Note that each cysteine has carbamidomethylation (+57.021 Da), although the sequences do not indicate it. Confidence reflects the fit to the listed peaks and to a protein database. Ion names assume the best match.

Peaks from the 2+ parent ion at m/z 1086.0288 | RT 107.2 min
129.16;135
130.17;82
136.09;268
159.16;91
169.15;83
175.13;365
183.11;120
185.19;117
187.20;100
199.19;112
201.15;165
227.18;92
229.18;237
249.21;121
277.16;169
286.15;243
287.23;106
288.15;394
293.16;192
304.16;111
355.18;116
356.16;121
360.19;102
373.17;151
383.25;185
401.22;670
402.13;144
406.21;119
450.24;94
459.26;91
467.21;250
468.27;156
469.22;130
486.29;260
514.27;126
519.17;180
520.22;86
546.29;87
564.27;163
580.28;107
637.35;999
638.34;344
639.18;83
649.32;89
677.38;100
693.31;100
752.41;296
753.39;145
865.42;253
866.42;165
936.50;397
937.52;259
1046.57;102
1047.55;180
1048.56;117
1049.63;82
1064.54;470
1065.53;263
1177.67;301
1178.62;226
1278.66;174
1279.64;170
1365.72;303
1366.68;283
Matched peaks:
mz,ion
175.13,y1 +R
304.16,y2 +E
467.21,y3 +Y
580.28,y4 +L
637.35,y5 +G
752.41,y6 +D
865.42,y7 +L
936.50,y8 +A
1064.54,y9 +Q
1177.67,y10 +I
1278.66,y11 +T
1365.72,y12 +S
229.18,b2 +LD
286.15,b3 +G
401.22,b4 +D
514.27,b5 +L
677.38,b6 +Y
450.24,y3-NH3
1046.57,y9-H2O
1047.55,y9-NH3
383.25,b4-H2O
201.15,a2
373.17,a4
486.29,a5
649.32,a6
136.09,immonium Y
402.13,b4 iso1
638.34,y5 iso1
753.39,y6 iso1
866.42,y7 iso1
937.52,y8 iso1
1048.56,y9-NH3 iso1
1065.53,y9 iso1
1178.62,y10 iso1
1279.64,y11 iso1
1366.68,y12 iso1
Likeliest peptide: LDGDLYESTIQALDGLYER, 0.99
PTMs: none | Chemical formula: C95H147N23O35 | Precursor mass error: +0.0 ppm

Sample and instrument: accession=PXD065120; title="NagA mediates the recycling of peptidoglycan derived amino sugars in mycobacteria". The sample was prepared from Mycolicibacterium smegmatis. Experimental condition: material: whole cells; medium: Middlebrook 7H9; time: mid-exponential phase (OD600 0.8); genotype: nagA deletion mutant. Digestion was done with trypsin. Instrument of acquisition: Orbitrap Fusion. Low-resolution MS/MS; allow 0.5 m/z on fragment masses.